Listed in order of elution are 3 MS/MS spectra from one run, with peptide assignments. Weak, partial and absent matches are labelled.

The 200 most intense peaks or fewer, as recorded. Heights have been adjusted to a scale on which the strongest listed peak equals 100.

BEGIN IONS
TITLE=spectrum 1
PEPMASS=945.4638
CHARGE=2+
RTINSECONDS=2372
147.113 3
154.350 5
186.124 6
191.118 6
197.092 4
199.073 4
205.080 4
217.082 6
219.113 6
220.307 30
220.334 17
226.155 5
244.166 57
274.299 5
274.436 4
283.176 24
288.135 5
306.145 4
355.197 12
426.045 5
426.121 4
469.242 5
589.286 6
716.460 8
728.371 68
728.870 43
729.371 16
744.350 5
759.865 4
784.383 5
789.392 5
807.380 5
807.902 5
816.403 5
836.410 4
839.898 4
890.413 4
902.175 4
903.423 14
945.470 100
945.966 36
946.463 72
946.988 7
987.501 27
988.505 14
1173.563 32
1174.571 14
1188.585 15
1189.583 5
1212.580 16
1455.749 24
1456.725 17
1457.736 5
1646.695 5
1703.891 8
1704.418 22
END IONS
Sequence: FASEPK[Carbamidomethyl]GEPTSLSEEPK (likely)
Fragment annotation: y1 147.11 | a2 191.12 | internal SE-18 199.07 | internal SE 217.08 | b2 219.11 | y2-18 226.16 | y2 244.17 | internal PK[Carbamidomethyl] 283.18 | b3-18 288.14 | b3 306.15 | y3-18 355.20 | internal EPK[Carbamidomethyl]G 469.24 | y5 589.29 | y13^2 728.37 | y13^2 M+1 728.87 | y13^2 M+2 729.37 | y14-17^2 784.38 | y7 789.39 | y15^2 836.41 | b8 903.42 | y9 987.50 | y9 M+1 988.51 | y11 1173.56 | y11 M+1 1174.57 | y13 1455.75

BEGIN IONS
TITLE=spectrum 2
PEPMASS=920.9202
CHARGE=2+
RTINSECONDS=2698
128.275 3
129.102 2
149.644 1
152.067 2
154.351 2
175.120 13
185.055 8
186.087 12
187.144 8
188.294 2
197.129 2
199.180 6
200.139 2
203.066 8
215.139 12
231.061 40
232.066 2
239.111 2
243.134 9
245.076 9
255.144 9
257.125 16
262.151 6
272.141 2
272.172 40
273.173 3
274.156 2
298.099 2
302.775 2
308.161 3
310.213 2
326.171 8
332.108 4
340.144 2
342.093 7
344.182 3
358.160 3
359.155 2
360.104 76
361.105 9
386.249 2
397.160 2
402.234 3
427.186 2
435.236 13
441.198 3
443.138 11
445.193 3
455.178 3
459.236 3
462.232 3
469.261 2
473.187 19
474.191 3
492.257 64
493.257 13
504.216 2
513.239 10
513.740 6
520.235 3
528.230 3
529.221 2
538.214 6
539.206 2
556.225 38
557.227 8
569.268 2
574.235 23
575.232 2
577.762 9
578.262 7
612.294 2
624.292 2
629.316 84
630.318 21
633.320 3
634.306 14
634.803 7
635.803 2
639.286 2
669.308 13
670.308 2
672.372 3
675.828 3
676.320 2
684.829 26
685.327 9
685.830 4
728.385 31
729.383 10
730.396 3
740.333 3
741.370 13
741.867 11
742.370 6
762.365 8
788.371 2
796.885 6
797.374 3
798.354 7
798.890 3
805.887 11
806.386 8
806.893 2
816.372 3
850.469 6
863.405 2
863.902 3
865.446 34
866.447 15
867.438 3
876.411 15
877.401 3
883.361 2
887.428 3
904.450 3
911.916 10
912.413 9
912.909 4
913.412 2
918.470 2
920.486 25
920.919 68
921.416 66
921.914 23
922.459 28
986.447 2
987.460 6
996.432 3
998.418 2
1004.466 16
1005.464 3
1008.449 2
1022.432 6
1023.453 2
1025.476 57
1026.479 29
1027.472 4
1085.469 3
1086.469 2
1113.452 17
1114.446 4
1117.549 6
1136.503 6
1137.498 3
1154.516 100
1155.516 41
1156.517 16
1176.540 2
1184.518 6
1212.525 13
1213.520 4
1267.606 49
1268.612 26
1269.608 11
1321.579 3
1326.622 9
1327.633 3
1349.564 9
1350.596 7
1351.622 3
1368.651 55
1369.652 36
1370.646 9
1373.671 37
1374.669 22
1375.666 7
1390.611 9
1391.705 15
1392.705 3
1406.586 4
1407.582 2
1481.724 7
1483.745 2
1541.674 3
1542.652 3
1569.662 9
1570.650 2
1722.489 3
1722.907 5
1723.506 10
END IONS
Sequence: DDELTIEC[Carbamidomethyl]HVHGYPR (near certain)
Fragment annotation: y1 175.12 | internal LT-28 187.14 | internal LT-18 197.13 | a2 203.07 | internal LT 215.14 | b2 231.06 | b2 M+1 232.07 | internal EL 243.13 | internal DE 245.08 | y2-17 255.14 | y2 272.17 | y2 M+1 273.17 | internal C[Carbamidomethyl]H 298.10 | internal ELT-18 326.17 | a3 332.11 | b3-18 342.09 | internal ELT 344.18 | internal DEL 358.16 | b3 360.10 | b3 M+1 361.11 | y3 435.24 | a4 445.19 | b4-18 455.18 | b4 473.19 | b4 M+1 474.19 | y4 492.26 | y4 M+1 493.26 | internal TIEC[Carbamidomethyl] 504.22 | y8^2 513.24 | y8^2 M+1 513.74 | b5-18 556.23 | b5-18 M+1 557.23 | b5 574.24 | y9^2 577.76 | y9^2 M+1 578.26 | y5-17 612.29 | y5 629.32 | y5 M+1 630.32 | y10^2 634.31 | y10^2 M+1 634.80 | b6-18 669.31 | b6-18 M+1 670.31 | y11-18^2 675.83 | y11-17^2 676.32 | y11^2 684.83 | y11^2 M+1 685.33 | y11^2 M+2 685.83 | y6 728.39 | y6 M+1 729.38 | y12^2 741.37 | y12^2 M+1 741.87 | y12^2 M+2 742.37 | a7 788.37 | y13-18^2 796.89 | y13-17^2 797.37 | b7-18 798.35 | y13^2 805.89 | y13^2 M+1 806.39 | y13^2 M+2 806.89 | b7 816.37 | y14^2 863.41 | y14^2 M+1 863.90 | y7 865.45 | y7 M+1 866.45 | precursor-18^2 911.92 | precursor-18^2 M+1 912.41 | precursor-18^2 M+2 912.91 | precursor-18^2 M+3 913.41 | precursor^2 920.92 | precursor^2 M+1 921.42 | precursor^2 M+2 921.91 | y8-17 1008.45 | y8 1025.48 | y8 M+1 1026.48 | b9 1113.45 | b9 M+1 1114.45 | y9-18 1136.50 | y9-18 M+1 1137.50 | y9 1154.52 | y9 M+1 1155.52 | y9 M+2 1156.52 | b10 1212.53 | b10 M+1 1213.52 | y10 1267.61 | y10 M+1 1268.61 | y10 M+2 1269.61 | y11-17 1351.62 | y11 1368.65 | y11 M+1 1369.65 | y11 M+2 1370.65 | b12 1406.59 | b12 M+1 1407.58 | y12 1481.72 | a13 1541.67 | b13 1569.66

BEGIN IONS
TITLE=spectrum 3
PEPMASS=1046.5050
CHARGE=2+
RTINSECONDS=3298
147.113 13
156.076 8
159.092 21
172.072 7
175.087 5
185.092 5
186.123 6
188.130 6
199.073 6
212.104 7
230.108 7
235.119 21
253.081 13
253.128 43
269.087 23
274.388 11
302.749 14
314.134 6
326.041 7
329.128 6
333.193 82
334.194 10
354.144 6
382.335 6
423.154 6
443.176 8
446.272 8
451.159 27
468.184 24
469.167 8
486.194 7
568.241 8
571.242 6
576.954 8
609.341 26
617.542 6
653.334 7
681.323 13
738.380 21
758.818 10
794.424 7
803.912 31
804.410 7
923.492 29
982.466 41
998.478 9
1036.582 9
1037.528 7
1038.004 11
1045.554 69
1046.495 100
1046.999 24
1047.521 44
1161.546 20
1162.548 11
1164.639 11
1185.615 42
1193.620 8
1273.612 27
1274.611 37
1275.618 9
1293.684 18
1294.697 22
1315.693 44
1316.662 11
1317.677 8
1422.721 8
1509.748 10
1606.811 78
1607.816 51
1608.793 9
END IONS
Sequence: EAGNNPSEEQLK[Carbamidomethyl]EYIWK (very likely)
Fragment annotation: y1 147.11 | imm W 159.09 | internal GN 172.07 | internal PS 185.09 | internal NP 212.10 | internal PSE 314.13 | y2 333.19 | y2 M+1 334.19 | b4-18 354.14 | internal PSEE 443.18 | y3 446.27 | b5-18 468.18 | b5-17 469.17 | b5 486.19 | y4 609.34 | y5 738.38 | y12^2 803.91 | y12^2 M+1 804.41 | y6 923.49 | y7 1036.58 | precursor-17^2 1038.00 | precursor^2 1046.50 | precursor^2 M+1 1047.00 | y8 1164.64 | y9 1293.68 | y9 M+1 1294.70 | y10 1422.72 | y11 1509.75 | y12 1606.81 | y12 M+1 1607.82

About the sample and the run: The sample material stems from Drosophila melanogaster. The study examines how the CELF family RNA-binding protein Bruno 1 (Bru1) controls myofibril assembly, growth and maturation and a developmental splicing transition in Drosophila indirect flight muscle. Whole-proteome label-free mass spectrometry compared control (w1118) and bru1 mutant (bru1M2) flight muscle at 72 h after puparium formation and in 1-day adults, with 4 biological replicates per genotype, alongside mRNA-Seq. Recorded for this sample: material: flight muscle. enzyme=trypsin. The measurements used Q Exactive HF as the mass spectrometer and HCD for fragmentation.